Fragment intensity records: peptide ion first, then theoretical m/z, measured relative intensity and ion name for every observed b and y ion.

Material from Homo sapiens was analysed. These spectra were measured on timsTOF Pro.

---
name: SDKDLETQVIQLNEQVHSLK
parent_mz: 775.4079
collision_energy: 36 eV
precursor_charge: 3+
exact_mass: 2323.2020
masses: [260.197, 331.161, 347.229, 446.188, 459.214, 484.288, 508.748, 534.296, 559.272, 565.290, 583.356, 598.325, 629.320, 654.867, 685.862, 688.315, 711.415, 789.362, 807.404, 818.954, 840.457, 871.434, 883.476, 917.421, 954.500, 989.497, 997.531, 1016.490, 1061.579, 1067.584, 1089.556, 1129.573, 1195.643, 1257.632, 1308.727, 1484.759]
heights: [47, 64, 59, 41, 68, 40, 46, 77, 64, 68, 25, 76, 63, 48, 56, 70, 37, 56, 60, 100, 34, 14, 34, 35, 51, 38, 44, 58, 42, 71, 47, 43, 25, 54, 30, 54]
ann: ["y_2+", "b_3+", "y_3+", "b_4+", "b_8++", "y_4+", "b_9++", "y_9++", "b_5+", "b_10++", "y_5+", "y_10++", "b_11++", "y_11++", "b_12++", "b_6+", "y_6+", "b_7+", "b_14++", "y_14++", "y_7+", "b_15++", "y_15++", "b_8+", "y_8+", "b_17++", "y_17++", "b_9+", "y_18++", "y_9+", "b_19++", "b_10+", "y_10+", "b_11+", "y_11+", "b_13+"]

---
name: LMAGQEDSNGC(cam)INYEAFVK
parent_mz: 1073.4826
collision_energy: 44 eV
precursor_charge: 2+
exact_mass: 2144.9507
masses: [316.169, 501.249, 593.329, 630.292, 745.319, 832.351, 870.436, 1143.550, 1516.674]
heights: [100, 73, 76, 45, 60, 53, 80, 48, 37]
ann: ["b_3+", "b_5+", "y_5+", "b_6+", "b_7+", "b_8+", "y_7+", "y_9+", "y_13+"]

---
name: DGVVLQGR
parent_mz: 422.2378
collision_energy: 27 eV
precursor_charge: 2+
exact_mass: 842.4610
masses: [272.124, 473.283, 484.277, 572.352, 669.357, 728.441]
heights: [74, 85, 100, 53, 84, 82]
ann: ["b_3+", "y_4+", "b_5+", "y_5+", "b_7+", "y_7+"]

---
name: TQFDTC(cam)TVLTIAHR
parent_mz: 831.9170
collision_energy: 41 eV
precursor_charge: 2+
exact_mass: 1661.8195
masses: [230.114, 312.178, 377.182, 383.215, 492.209, 496.299, 593.257, 597.347, 710.431, 809.499, 910.547, 953.403, 1066.487, 1070.578, 1167.535, 1171.625, 1286.652, 1433.721]
heights: [59, 59, 70, 100, 62, 58, 46, 69, 54, 57, 45, 66, 26, 34, 38, 44, 7, 39]
ann: ["b_2+", "y_2+", "b_3+", "y_3+", "b_4+", "y_4+", "b_5+", "y_5+", "y_6+", "y_7+", "y_8+", "b_8+", "b_9+", "y_9+", "b_10+", "y_10+", "y_11+", "y_12+"]

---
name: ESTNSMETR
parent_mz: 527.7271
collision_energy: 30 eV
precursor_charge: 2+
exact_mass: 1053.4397
masses: [405.209, 536.250, 623.282, 737.325, 838.372, 925.404]
heights: [62, 100, 81, 69, 71, 53]
ann: ["y_3+", "y_4+", "y_5+", "y_6+", "y_7+", "y_8+"]

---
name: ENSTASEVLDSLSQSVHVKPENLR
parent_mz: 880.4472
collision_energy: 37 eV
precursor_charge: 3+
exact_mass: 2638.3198
masses: [244.093, 432.173, 503.210, 589.836, 628.341, 697.381, 719.284, 756.436, 797.439, 818.353, 854.952, 855.505, 911.495, 931.437, 961.029, 992.564, 1025.550, 1046.464, 1069.066, 1104.585, 1155.108, 1198.624, 1548.702]
heights: [39, 78, 42, 49, 36, 100, 50, 45, 50, 39, 55, 33, 99, 46, 54, 28, 42, 90, 96, 65, 28, 38, 27]
ann: ["b_2+", "b_4+", "b_5+", "y_10++", "y_5+", "y_12++", "b_7+", "y_6+", "y_14++", "b_8+", "y_15++", "y_7+", "y_16++", "b_9+", "y_17++", "y_8+", "y_18++", "b_10+", "y_19++", "y_20++", "y_21++", "y_22++", "b_15+"]